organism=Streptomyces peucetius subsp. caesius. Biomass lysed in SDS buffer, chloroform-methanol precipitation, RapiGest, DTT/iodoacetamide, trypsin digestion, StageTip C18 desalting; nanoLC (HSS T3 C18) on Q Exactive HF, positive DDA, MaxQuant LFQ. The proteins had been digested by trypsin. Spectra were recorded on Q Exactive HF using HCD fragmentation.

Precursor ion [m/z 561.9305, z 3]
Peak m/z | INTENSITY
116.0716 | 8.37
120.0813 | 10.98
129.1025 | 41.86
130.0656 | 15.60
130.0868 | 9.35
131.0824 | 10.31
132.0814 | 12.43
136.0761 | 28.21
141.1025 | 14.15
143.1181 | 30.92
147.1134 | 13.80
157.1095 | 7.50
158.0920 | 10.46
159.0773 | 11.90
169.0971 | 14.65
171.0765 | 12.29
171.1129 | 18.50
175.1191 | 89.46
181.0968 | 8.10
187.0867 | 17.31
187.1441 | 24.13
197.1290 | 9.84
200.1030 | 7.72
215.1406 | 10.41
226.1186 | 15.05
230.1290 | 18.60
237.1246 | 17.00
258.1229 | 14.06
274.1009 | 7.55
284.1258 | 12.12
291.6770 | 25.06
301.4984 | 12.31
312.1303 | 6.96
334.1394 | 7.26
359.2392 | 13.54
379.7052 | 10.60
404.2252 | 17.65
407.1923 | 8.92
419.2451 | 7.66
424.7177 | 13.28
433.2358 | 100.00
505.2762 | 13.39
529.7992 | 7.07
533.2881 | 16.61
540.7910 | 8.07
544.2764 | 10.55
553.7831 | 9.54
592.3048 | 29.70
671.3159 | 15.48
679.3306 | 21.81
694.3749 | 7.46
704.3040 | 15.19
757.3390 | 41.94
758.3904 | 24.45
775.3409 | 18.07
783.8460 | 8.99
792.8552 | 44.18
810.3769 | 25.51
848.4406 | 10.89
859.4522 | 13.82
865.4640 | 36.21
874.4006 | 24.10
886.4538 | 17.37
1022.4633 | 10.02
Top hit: VAGDRYPDMSSTSAAR
Confidence: 99%
Modified residues: none | Chemical formula: C68H110N22O26S | Monoisotopic mass: 1682.7682 Da | Error: +0.9 ppm | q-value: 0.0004
Assignments: 175.1191: y1, 404.2252: y4, 505.2762: y5, 592.3048: y6, 679.3306: y7, 810.3769: y8, 1022.4633: y10, 671.3159: y12(2+), 757.3390: y14(2+), 792.8552: y15(2+), 171.1129: b2, 874.4006: b8, 157.1095: y1-H2O, 158.0920: y1-NH3, 783.8460: y15-H2O(2+), 143.1181: a2, 136.0761: immonium Y